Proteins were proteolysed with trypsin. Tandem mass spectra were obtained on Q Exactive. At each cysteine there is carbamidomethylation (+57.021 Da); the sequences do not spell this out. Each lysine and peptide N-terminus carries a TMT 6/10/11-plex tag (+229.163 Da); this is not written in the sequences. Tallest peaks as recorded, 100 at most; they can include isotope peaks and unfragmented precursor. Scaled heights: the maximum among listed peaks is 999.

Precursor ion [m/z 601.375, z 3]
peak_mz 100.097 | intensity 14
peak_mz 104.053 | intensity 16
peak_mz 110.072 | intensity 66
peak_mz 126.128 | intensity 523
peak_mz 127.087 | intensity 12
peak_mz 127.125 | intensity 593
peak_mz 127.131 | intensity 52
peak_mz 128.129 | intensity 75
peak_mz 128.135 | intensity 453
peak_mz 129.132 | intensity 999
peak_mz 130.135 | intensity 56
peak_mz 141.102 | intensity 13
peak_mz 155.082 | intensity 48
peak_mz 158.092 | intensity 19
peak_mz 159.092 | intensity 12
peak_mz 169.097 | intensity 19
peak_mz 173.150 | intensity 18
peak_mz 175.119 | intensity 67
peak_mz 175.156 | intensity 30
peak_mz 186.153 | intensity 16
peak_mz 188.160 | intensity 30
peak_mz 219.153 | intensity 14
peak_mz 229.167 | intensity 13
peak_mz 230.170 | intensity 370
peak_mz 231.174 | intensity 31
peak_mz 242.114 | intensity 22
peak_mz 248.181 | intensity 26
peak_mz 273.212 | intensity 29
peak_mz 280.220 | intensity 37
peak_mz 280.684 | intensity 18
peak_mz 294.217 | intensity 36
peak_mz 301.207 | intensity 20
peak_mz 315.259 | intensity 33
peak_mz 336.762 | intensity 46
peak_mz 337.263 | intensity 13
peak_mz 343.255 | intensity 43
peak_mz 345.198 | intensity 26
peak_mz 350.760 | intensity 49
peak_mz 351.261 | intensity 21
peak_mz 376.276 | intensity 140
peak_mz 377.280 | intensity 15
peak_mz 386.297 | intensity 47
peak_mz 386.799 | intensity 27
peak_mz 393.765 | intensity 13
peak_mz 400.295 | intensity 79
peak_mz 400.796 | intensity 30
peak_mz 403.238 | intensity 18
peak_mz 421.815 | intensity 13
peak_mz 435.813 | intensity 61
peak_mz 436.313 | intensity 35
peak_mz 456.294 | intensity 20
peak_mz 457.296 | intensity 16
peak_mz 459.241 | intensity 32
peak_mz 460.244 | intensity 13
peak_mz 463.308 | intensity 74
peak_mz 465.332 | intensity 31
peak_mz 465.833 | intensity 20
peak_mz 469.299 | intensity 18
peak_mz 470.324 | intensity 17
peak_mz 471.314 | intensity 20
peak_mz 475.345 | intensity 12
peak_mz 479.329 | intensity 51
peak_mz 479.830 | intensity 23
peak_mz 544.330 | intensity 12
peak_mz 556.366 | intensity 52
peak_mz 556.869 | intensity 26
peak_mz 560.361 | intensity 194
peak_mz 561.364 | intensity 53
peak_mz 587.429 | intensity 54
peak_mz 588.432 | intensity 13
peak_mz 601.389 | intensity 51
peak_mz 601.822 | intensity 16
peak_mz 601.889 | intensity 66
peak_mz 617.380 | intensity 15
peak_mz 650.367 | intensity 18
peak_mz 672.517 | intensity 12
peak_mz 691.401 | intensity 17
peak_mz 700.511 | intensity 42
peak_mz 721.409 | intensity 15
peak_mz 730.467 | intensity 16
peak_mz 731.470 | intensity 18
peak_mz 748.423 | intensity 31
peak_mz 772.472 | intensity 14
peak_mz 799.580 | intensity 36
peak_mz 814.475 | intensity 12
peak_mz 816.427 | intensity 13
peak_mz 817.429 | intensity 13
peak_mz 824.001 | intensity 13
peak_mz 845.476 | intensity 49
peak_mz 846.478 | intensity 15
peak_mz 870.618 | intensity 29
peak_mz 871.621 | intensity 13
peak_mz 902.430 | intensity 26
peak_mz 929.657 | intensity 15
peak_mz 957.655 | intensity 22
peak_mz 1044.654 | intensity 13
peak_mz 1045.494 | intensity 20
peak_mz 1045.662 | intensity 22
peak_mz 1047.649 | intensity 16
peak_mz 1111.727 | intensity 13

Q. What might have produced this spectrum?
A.
1. KLVASPGMPSK (99%)

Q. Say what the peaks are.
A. immonium M 104.053; tag reporter 126.128; tag reporter 127.125; tag reporter 127.131; tag reporter 128.129; tag reporter 128.135; tag reporter 129.132; tag reporter 130.135; intact tag 230.170; intact tag+i 231.174; internal SPG 242.114; y3(2+) 280.684; b1(2+) 294.217; b2(2+) 350.760; b2(2+)+i 351.261; y1 376.276; y1+i 377.280; b3(2+) 400.295; b3(2+)+i 400.796; b4(2+) 435.813; b4(2+)+i 436.313; y2 463.308; b5-H2O(2+) 470.324; b5(2+) 479.329; b5(2+)+i 479.830; b7(2+) 556.366; b7(2+)+i 556.869; y3 560.361; y3+i 561.364; b1 587.429; b1+i 588.432; a2 672.517; y4 691.401; b2 700.511; y5 748.423; b3 799.580; y6 845.476; y6+i 846.478; b4 870.618; b4+i 871.621; a5 929.657; b5 957.655; b7 1111.727

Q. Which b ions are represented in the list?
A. b1, b2, b3, b4, b5 and b7.

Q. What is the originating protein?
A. Probable ATP-dependent RNA helicase DDX4 isoform X1 (ddx4, A0AC58GIH0), residues 531 to 541.

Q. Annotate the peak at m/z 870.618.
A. The signal at m/z 870.618 corresponds to b4, namely the first 4 residues (KLVA), charge 1+.

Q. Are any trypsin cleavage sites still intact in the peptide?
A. Yes: after K1 (1 in all).